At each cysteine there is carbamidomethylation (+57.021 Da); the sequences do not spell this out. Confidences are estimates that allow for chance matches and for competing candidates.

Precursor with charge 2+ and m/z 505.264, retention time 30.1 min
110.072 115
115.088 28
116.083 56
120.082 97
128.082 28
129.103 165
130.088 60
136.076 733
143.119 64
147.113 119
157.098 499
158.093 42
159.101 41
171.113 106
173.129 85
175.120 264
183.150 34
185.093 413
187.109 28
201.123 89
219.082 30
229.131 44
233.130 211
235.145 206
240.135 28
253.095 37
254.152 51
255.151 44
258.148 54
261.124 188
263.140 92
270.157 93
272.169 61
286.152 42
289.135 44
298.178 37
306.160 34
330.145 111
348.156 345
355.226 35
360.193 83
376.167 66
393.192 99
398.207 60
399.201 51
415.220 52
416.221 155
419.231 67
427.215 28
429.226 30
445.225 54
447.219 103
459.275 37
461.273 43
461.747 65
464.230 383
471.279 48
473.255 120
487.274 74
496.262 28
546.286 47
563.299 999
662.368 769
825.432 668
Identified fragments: 136.076 -> imm Y; 143.119 -> internal-VA-CO; 157.098 -> a2; 158.093 -> y1-NH3; 171.113 -> internal-VA; 175.120 -> y1; 185.093 -> b2; 219.082 -> internal-SM; 233.130 -> internal-PY-CO; 235.145 -> internal-YV-CO; 240.135 -> internal-VAS-H2O; 258.148 -> internal-VAS; 261.124 -> internal-PY; 263.140 -> internal-YV; 289.135 -> y2-NH3; 306.160 -> y2; 330.145 -> b3-H2O; 348.156 -> b3; 360.193 -> internal-PYV; 376.167 -> y3-NH3; 393.192 -> y3; 461.747 -> y8^2+; 464.230 -> y4; 496.262 -> precursor-H2O^2+; 563.299 -> y5; 662.368 -> y6; 825.432 -> y7
Best match: SPYVVASMR
Confidence in the match: very strong
Elemental formula: C44H72N12O13S | Intensity explained: 74% | Cleavages seen: 8 of 8 | Protein match: Phosphoenolpyruvate carboxykinase, cytosolic [GTP] (PCK1, P35558) | Location: 163-171 | Cleavage: one end was not made by the enzyme

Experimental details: This sample is of Homo sapiens origin. Digest: trypsin. Recorded with HCD fragmentation (instrument: Q Exactive).